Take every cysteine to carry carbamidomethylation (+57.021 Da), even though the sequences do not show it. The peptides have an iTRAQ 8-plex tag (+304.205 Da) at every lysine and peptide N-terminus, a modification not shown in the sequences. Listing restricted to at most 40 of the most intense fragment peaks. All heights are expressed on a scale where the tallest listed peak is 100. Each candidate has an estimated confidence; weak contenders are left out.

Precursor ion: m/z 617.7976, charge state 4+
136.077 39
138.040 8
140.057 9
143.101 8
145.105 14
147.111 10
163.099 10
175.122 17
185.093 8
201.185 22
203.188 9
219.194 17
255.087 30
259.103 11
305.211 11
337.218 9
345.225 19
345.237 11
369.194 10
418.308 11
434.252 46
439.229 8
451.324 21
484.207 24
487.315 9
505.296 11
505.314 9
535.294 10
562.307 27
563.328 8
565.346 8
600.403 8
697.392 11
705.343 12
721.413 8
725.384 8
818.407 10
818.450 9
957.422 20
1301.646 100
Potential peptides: {"EAGYTEPDPRDDLSGTDVAR": "90%"}
Calculated monoisotopic mass: 2467.1770 Da
Error: -6.3 ppm
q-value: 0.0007
Neutral mass: 2467.161 Da
Fragment matches:
- imm Y, 136.08
- y1, 175.12
- tag ion, 305.21
- y3, 345.23
- b1, 434.25
- b2, 505.30
- b3, 562.31
- y7, 705.34
- b4, 725.38
- y8, 818.45
- y12, 1301.65

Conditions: Organism of origin: Arachis hypogaea. Experimental condition: run type: fraction series; material: shell; extract: high-pH reversed-phase peptide fraction; itraq channels: mixed treatment conditions. Digested with trypsin. Acquisition instrument: TripleTOF 5600.